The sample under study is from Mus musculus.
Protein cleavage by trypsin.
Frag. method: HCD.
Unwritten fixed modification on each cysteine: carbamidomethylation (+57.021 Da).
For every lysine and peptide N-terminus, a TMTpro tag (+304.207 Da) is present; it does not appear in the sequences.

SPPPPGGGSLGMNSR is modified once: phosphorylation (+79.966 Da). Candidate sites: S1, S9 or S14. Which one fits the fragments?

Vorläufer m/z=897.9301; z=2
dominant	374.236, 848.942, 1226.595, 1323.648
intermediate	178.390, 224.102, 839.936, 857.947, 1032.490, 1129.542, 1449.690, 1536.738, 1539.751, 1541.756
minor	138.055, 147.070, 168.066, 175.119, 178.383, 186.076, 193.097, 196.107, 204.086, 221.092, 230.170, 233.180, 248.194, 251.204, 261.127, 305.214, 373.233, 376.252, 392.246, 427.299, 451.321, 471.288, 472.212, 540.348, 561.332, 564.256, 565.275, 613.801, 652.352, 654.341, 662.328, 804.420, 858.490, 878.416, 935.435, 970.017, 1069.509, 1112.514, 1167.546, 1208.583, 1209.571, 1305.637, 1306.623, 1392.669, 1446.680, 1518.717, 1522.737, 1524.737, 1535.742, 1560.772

S[Phospho]PPPPGGGSLGMNSR, modified at S1. It is S1, and not S9, that fits y12 at 1129.542, y13 at 1226.595 and y14 at 1323.648. The evidence from y12 at 1129.542, y13 at 1226.595 and y14 at 1323.648 fits S1 and not S14.

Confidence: 0.99
Fragment matches:
- 175.12: y1
- 564.26: y5
- 878.42: y9
- 935.44: y10
- 1032.49: y11
- 1129.54: y12
- 565.28: y12++
- 1226.60: y13
- 613.80: y13++
- 1323.65: y14
- 662.33: y14++
- 472.21: b1
- 1112.51: y12-NH3
- 1208.58: y13-H2O
- 1209.57: y13-NH3
- 1305.64: y14-H2O
- 1306.62: y14-NH3
- 471.29: b2-H3PO4
- 848.94: precursor-H3PO4++
- 305.21: intact tag